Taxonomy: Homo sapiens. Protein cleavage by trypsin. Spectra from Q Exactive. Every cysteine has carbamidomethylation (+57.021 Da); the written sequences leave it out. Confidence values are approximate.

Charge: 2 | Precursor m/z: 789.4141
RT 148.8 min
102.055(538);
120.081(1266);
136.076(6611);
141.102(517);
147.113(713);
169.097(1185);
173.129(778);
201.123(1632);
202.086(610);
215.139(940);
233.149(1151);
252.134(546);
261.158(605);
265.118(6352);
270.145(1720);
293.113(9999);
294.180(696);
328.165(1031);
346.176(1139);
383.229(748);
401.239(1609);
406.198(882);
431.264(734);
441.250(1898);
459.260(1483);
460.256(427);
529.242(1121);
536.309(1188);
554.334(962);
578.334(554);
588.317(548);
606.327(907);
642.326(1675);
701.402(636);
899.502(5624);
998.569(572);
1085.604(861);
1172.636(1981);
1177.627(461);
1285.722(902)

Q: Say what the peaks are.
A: 147.11 y1 +K | 294.18 y2 +F | 441.25 y3 +F | 554.33 y4 +L | 701.40 y5 +F | 899.50 y7 +PT | 998.57 y8 +V | 1085.60 y9 +S | 1172.64 y10 +S | 1285.72 y11 +I | 293.11 b2 +YE | 406.20 b3 +I | 265.12 a2 | 173.13 internal-IS-CO | 201.12 internal-IS | 261.16 internal-FL | 328.17 internal-PTF-H2O | 346.18 internal-PTF | 459.26 internal-PTFL | 606.33 internal-PTFLF | 102.06 imm. E | 120.08 imm. F | 136.08 imm. Y

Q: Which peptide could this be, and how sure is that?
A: YEISSVPTFLFFK 0.99

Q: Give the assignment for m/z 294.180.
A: mz=294.180; ion=y2; description=the last 2 residues (FK), charge 1+

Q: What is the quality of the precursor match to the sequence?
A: The expected m/z is 789.4161, making the error -2.6 ppm.

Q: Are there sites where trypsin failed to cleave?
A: None present.

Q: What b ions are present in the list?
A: b2 and b3.